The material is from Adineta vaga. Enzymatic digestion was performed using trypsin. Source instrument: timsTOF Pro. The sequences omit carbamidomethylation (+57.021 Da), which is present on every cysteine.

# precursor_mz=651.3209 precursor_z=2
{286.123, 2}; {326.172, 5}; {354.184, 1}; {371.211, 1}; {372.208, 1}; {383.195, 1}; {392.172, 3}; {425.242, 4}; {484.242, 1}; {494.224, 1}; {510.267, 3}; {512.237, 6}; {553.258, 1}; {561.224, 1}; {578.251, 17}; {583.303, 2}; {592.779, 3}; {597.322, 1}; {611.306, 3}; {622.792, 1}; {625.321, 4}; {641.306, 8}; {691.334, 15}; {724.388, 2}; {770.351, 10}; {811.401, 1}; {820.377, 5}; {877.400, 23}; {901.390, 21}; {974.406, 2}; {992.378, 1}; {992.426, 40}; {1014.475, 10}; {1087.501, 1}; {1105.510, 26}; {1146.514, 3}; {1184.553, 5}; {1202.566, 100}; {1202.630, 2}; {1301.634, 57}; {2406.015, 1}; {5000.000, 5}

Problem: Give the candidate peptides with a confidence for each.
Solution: VPLDGEIWCGR
Match confidence: high

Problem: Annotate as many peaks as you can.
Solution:
mz,ion
392.172,y3
578.251,y4
691.334,y5
820.377,y6
877.400,y7
992.426,y8
1105.510,y9
553.258,y9^2+
1202.566,y10
425.242,b4
611.306,b6
724.388,b7
561.224,y4-NH3
1087.501,y9-H2O
1184.553,y10-H2O
592.779,y10-H2O^2+
1301.634,p
326.172,PLD internal
383.195,PLDG internal
512.237,PLDGE internal
625.321,PLDGEI internal
Likely interfering peptide: GPMIMEMATYR (2+), giving b3 286.123, y4 510.267, y5 641.306, y6 770.351, y7 901.390, y8 1014.475